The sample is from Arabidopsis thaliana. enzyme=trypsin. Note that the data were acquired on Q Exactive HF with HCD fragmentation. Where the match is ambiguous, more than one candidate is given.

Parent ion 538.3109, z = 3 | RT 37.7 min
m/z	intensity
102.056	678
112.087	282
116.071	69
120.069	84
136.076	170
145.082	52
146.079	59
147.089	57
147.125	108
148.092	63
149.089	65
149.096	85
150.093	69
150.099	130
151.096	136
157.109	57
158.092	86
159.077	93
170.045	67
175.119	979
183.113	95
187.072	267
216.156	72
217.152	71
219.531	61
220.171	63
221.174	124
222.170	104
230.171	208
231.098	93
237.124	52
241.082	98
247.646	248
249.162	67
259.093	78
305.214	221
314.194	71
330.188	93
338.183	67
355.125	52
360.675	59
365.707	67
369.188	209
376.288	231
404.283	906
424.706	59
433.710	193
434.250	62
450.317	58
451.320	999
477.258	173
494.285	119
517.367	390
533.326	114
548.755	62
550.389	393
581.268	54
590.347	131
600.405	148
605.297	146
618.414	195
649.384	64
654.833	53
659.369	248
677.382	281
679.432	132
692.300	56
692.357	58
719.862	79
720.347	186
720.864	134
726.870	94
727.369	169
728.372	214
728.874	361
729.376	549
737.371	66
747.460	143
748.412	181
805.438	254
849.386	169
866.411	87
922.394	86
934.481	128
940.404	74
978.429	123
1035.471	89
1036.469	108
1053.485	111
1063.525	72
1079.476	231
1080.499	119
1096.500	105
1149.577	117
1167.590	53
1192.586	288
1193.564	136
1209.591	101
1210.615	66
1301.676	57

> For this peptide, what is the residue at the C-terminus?
K, lysine.

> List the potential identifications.
[+304.2071]-VEGSAGEEVK[+304.2071]
Estimated probability: 0.90

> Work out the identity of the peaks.
| m/z | ion |
|---|---|
| 102.06 | imm. E |
| 305.21 | cleaved tag |
| 376.29 | a1+ |
| 404.28 | b1+ |
| 451.32 | y1+ |
| 533.33 | b2+ |
| 550.39 | y2+ |
| 590.35 | b3+ |
| 649.38 | a4+ |
| 659.37 | b4-H2O+ |
| 677.38 | b4+ |
| 679.43 | y3+ |
| 748.41 | b5+ |
| 805.44 | b6+ |
| 934.48 | b7+ |
| 1063.53 | b8+ |
Probably co-isolated: [+304.2071]-VLTEENEYRR, 3+, precursor 538.29. Ions: y1+ 175.12, y3+ 494.29, b2+ 517.37, b3+ 618.41, y5+ 737.37, b4+ 747.46, y6+ 866.41, y8+ 1096.50, y9+ 1209.59